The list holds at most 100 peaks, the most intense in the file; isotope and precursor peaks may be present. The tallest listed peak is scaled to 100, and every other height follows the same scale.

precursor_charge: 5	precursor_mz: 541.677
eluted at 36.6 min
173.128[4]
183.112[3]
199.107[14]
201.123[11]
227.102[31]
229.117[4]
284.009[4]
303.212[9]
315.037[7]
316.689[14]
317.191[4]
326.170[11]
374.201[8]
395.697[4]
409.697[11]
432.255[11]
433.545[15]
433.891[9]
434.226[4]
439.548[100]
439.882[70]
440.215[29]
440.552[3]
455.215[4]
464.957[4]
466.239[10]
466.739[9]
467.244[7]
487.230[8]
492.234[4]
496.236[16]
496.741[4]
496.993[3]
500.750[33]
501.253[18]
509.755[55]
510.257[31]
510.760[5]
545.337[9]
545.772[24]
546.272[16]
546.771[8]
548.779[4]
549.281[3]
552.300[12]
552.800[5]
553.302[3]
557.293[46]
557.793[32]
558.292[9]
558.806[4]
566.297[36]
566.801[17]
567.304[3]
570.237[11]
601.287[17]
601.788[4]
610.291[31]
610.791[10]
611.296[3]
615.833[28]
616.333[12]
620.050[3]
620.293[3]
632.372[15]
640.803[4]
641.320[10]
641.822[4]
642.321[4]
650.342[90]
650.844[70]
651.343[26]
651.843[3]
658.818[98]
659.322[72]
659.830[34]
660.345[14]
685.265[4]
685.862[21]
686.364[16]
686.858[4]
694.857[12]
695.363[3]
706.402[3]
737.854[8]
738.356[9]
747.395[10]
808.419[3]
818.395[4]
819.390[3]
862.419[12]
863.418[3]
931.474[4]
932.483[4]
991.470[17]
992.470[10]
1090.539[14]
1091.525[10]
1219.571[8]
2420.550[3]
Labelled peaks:
- y2+, 303.212
- y3+, 432.255
- y4+, 545.337
- y5+, 632.372
- y5++, 316.689
- y6+, 747.395
- y6++, 374.201
- y7+, 862.419
- y8+, 991.470
- y8++, 496.236
- y9+, 1090.539
- y9++, 545.772
- y10+, 1219.571
- y10++, 610.291
- y11++, 658.818
- y11+++, 439.548
- y13++, 737.854
- y13+++, 492.234
- b7+, 818.395
- b7++, 409.697
- b8+, 931.474
- b8++, 466.239
- b9++, 509.755
- b10++, 566.297
- b11++, 615.833
- b13++, 694.857
- y8-H2O++, 487.230
- y10-H2O++, 601.287
- b9-H2O++, 500.750
- b10-H2O++, 557.293
- b12-H2O++, 650.342
- b13-H2O++, 685.862
- internal-LS-CO, 173.128
- internal-LS-H2O, 183.112
- internal-PT, 199.107
- internal-LS, 201.123
- internal-PE, 227.102
- internal-EV, 229.117
- internal-PEV, 326.170
- internal-PEVE, 455.215
- internal-PEVED, 570.237
- internal-PEVEDD, 685.265
- y5++ 13C, 317.191
- y11+++ 13C, 439.882
- y11+++ 13C2, 440.215
- y11+++ 13C3, 440.552
- b8++ 13C, 466.739
- b8++ 13C2, 467.244
- y8++ 13C, 496.741
- b9-H2O++ 13C, 501.253
- b9++ 13C, 510.257
- b9++ 13C2, 510.760
- y9++ 13C, 546.272
- y9++ 13C2, 546.771
- b10-H2O++ 13C, 557.793
- b10-H2O++ 13C2, 558.292
- b10++ 13C, 566.801
- b10++ 13C2, 567.304
- y10-H2O++ 13C, 601.788
- y10++ 13C, 610.791
- y10++ 13C2, 611.296
- b11++ 13C, 616.333
- b12-H2O++ 13C, 650.844
- b12-H2O++ 13C2, 651.343
- b12-H2O++ 13C3, 651.843
- y11++ 13C, 659.322
- y11++ 13C2, 659.830
- b13-H2O++ 13C, 686.364
- b13++ 13C, 695.363
- y13++ 13C, 738.356
- y7+ 13C, 863.418
- b8+ 13C, 932.483
- y8+ 13C, 992.470
Rank 1: NPDRPTHLSLVSAPEVEDDSLERK 0.99
Calculated monoisotopic mass: 2703.3464 Da
Backbone bonds with an ion: 15 of 23
Protein match: ATP-dependent RNA helicase DHX8 (DHX8, Q14562)
Protein positions: 366-389
Residues whose order the peaks leave open: N1-H7, S12-A13, R23-K24

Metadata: The sample under study is from Homo sapiens. The peptides come from proteins digested with trypsin. The experiment used HCD for fragmentation.